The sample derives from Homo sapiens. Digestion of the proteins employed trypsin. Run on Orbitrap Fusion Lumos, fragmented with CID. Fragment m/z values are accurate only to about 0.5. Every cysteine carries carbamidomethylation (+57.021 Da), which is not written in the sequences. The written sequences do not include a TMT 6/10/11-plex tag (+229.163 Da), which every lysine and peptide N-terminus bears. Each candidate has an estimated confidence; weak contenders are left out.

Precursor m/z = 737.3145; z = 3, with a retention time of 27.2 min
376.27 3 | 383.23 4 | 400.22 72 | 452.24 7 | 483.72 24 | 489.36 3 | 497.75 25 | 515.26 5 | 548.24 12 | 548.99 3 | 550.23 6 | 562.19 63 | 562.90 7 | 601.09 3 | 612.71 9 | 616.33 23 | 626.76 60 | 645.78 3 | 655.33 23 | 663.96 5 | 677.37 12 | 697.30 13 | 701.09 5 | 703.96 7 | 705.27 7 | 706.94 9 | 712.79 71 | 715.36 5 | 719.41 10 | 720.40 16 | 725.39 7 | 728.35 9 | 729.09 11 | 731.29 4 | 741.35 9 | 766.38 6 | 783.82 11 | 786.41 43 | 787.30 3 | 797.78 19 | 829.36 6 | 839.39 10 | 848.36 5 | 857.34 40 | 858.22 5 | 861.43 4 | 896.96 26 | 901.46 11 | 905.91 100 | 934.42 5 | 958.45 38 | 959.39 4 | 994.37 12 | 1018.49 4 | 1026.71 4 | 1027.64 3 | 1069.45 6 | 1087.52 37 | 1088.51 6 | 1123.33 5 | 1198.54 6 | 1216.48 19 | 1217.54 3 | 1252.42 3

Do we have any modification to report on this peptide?
No reportable modification.

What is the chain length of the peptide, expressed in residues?
Length: 17 residues.

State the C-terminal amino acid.
It is arginine (R).

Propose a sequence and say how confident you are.
CCFCHEEGDGLTDGPAR
Reliability: 0.99

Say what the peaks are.
383.23 is y4-NH3; 400.22 is y4; 497.75 is b5++; 515.26 is y5; 550.23 is b2; 562.19 is b6++; 616.33 is y6; 626.76 is b7++; 655.33 is b8++; 677.37 is y13++; 697.30 is b3; 712.79 is b9++; 741.35 is b10++; 786.41 is y8; 787.30 is y8 iso1; 797.78 is b11++; 829.36 is a4; 839.39 is b12-H2O++ or b4-H2O; 848.36 is b12++; 857.34 is b4; 858.22 is b4 iso1; 896.96 is b13-H2O++; 901.46 is y9; 905.91 is b13++; 934.42 is b14++; 958.45 is y10; 959.39 is y10 iso1; 994.37 is b5; 1018.49 is b16++; 1069.45 is y11-H2O; 1087.52 is y11; 1088.51 is y11 iso1; 1123.33 is b6; 1198.54 is y12-H2O; 1216.48 is y12; 1217.54 is y12 iso1; 1252.42 is b7